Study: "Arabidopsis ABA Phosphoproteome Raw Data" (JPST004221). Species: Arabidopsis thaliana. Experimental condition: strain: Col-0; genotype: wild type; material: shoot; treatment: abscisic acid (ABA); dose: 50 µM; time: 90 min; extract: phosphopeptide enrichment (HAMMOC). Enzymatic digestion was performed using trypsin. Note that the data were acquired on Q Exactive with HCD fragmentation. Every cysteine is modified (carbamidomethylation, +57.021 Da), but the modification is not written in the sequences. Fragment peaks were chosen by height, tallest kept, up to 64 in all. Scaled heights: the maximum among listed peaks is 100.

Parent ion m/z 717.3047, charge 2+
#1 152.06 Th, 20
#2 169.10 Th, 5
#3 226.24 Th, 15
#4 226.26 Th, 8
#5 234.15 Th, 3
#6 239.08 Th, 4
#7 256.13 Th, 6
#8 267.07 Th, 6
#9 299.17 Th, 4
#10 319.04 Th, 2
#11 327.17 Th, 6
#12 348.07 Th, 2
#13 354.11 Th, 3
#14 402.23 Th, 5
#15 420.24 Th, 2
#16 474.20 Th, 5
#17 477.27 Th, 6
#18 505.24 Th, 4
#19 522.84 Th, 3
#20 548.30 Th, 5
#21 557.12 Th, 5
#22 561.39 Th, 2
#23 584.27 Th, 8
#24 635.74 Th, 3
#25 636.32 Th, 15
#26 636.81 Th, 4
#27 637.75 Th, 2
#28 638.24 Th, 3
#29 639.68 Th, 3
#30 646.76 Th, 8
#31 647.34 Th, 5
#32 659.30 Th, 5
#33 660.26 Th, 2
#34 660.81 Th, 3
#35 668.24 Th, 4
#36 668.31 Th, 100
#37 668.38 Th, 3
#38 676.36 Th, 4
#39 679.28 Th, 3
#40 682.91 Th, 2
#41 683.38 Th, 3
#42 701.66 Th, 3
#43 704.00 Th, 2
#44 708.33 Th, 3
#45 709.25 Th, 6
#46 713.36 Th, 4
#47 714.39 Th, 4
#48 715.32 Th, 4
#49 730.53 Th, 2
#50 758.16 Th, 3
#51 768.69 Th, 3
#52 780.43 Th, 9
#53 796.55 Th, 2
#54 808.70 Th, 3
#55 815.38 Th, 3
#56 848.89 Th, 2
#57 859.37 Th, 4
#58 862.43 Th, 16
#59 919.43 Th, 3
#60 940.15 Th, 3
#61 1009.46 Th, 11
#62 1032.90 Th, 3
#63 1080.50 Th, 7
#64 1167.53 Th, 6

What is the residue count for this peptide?
It contains 14 residues.

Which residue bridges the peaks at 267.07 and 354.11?
A residue mass of 87.03, that of serine (S), matches the observed gap of 87.04.

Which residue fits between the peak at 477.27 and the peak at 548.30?
Measured gap 71.03 versus residue mass 71.04: a match to alanine (A).

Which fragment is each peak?
420.24 -> y4, 477.27 -> y5, 548.30 -> y6, 676.36 -> y7, 862.43 -> y9, 1009.46 -> y10, 505.24 -> y10^2, 1080.50 -> y11, 1167.53 -> y12, 584.27 -> y12^2, 267.07 -> b2, 354.11 -> b3, 402.23 -> y4-18, 169.10 -> b2-98, 256.13 -> b3-98, 327.17 -> b4-98, 474.20 -> b5-98, 859.37 -> b9-98, 239.08 -> a2, 668.31 -> precursor-98^2

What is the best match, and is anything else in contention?
S[Phospho]VSAM[Oxidation]GEQAGSSVK (0.99)

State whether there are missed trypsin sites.
Missed cleavages: none.

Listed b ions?
b2 and b3.

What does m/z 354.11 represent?
The signal at m/z 354.11 corresponds to b3, namely the first 3 residues (SVS), charge 1+.